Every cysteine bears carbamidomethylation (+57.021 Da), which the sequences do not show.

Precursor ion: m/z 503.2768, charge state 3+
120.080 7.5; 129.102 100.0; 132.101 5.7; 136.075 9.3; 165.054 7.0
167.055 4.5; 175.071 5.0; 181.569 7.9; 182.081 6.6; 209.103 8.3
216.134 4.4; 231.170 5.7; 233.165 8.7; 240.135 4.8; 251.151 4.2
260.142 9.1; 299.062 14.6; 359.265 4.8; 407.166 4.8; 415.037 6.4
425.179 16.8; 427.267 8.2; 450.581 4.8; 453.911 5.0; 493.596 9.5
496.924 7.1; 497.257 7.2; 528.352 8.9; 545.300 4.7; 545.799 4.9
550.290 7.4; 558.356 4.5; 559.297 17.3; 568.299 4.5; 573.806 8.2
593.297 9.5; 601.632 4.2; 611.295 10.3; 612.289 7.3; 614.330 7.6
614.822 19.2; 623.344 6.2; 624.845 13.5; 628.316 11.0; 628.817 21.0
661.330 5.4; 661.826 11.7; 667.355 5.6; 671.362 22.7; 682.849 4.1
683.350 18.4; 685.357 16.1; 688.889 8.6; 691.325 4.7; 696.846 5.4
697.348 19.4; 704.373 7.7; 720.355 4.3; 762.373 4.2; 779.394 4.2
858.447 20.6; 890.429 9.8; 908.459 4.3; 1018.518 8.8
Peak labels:
* 132.101 = y1 +L
* 231.170 = y2 +V
* 359.265 = y3 +K
* 558.356 = y5 +AQ
* 624.845 = y12++
* 688.889 = y13++ +K
* 260.142 = b2 +MK
Peptide matches:
#1 MKSSDSSKVAQKVL - 90%
Elemental formula: C63H114N18O22S; Theoretical neutral mass: 1506.8076 Da; Error: +0.7 ppm; Intensity explained: 8%; Backbone bonds with an ion: 6 of 13; Protein: Dedicator of cytokinesis protein 9 (DOCK9, Q9BZ29); Protein positions: 495-508; Precursor neutral mass: 1506.809 Da; Order not fixed by the main ion series: S3-V9, A10-Q11

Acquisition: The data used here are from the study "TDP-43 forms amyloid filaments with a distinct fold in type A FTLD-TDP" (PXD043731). Species: Homo sapiens. Proteins were proteolysed with chymotrypsin. The peptide ions were fragmented by HCD; the mass spectrometer was Orbitrap Eclipse.